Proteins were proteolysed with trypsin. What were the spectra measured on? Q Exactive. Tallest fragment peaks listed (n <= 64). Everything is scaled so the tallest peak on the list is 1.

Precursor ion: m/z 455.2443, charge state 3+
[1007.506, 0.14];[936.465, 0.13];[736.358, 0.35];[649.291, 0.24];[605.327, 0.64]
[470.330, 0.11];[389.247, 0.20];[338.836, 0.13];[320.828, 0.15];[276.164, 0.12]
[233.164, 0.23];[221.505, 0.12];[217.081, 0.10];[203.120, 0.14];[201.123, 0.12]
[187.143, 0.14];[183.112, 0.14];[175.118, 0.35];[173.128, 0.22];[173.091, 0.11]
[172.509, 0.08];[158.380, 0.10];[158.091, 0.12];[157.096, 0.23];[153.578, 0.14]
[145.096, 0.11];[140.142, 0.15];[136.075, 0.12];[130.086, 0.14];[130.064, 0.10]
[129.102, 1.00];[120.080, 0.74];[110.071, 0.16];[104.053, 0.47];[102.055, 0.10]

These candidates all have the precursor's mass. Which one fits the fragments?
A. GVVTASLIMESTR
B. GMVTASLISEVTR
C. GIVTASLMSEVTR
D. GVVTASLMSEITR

D. Series b and y, matched ions: 6 for A, 2 for B, 2 for C and 8 for D.

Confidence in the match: 0.99
Assignments: 102.06 imm(E), 104.05 imm(M), 129.10 a2, 145.10 internal-TA-CO, 157.10 b2, 158.09 y1-NH3, 173.09 internal-TA, 173.13 internal-VT-CO, 175.12 y1, 183.11 internal-VT-H2O, 201.12 internal-VT, 217.08 internal-SE, 276.16 y2, 389.25 y3, 605.33 y5, 736.36 y6, 936.47 y8, 1007.51 y9